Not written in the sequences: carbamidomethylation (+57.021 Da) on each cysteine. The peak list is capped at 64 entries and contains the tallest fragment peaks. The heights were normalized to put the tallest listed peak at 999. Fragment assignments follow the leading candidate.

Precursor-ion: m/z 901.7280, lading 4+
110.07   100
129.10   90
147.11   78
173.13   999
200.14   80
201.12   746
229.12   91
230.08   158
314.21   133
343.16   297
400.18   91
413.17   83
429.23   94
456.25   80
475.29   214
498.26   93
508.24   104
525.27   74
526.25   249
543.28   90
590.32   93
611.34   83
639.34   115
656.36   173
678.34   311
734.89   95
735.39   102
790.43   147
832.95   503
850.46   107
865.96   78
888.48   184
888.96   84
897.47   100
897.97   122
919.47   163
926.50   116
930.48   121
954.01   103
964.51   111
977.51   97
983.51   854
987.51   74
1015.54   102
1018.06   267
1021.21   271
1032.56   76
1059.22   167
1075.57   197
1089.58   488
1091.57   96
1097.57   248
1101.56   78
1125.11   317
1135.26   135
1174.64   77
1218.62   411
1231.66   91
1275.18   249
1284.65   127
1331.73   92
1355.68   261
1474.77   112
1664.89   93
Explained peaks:
y1+ +K	147.11
y4+ +NTL	475.29
y5+ +D	590.32
y7+ +TV	790.43
y8+ +E	919.47
y9+ +L	1032.56
y10+ +G	1089.58
y11+ +E	1218.62
y12++ +H	678.34
y13++ +L	734.89
y15+ +PV	1664.89
y15++	832.95
y16++ +E	897.47
y17++ +L	954.01
y18++ +K	1018.06
y19++ +D	1075.57
y21++ +VV	1174.64
y22++ +N	1231.66
y23++ +S	1275.18
y23+++	850.46
y24++ +L	1331.73
y25+++ +D	926.50
y26+++ +N	964.51
y27++ +G	1474.77
y27+++	983.51
y28+++ +L	1021.21
y29+++ +N	1059.22
y30+++ +D	1097.57
y31+++ +L	1135.26
b2+ +SL	201.12
b3+ +L	314.21
b4+ +D	429.23
b5+ +N	543.28
b6+ +L	656.36
b13+	1355.68
b21++	1125.11
y1-H2O+	129.10
y9-NH3+	1015.54
y16-NH3++	888.96
b5-H2O+	525.27
b5-NH3+	526.25
b6-NH3+	639.34
a2+	173.13
internal-LD	229.12
internal-DN	230.08
internal-LDN	343.16
internal-DNLG	400.18
internal-LLDN	456.25
immonium H	110.07
y13++ M+1	735.39
y16++ M+1	897.97
Interpretation: SLLDNLGNDLSNVVDKLEPVLHEGLETVDNTLK (prob. 99%)
Formula: C156H259N41O56
Calculated mass: 3602.8679 Da
Mass error: +4.1 ppm
Explained intensity: 89%
Species: Homo sapiens

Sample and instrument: Taxon: Homo sapiens. Sample conditions: material: saliva; clinical group: healthy. Fragmentation was done with HCD.